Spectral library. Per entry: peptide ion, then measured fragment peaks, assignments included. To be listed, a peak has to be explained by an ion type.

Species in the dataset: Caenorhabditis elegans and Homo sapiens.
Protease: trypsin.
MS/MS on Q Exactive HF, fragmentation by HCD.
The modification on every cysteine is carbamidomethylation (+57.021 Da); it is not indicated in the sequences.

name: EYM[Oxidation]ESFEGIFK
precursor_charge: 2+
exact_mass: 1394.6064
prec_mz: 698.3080
MZ: [102.055, 120.081, 129.102, 130.086, 136.076, 147.113, 171.113, 259.075, 265.118, 275.102, 276.169, 277.085, 294.181, 376.152, 422.138, 464.285, 551.184, 593.327, 740.396, 827.427, 956.473]
rel: [167, 991, 770, 489, 509, 732, 177, 159, 570, 121, 140, 306, 1000, 96, 885, 466, 113, 144, 223, 447, 328]
label: ["a1+", "Imm-F", "y1-H2O+", "y1-NH3+", "Imm-Y", "y1+", "internal GI", "internal M[Oxidation]E-H2O", "a2+", "b2-H2O+", "y2-H2O+", "internal M[Oxidation]E", "y2+", "b3-CH4SO+", "b3-H2O+", "y4+", "b4-H2O+", "y5+", "y6+", "y7+", "y8+"]
Conf.: confident, 99%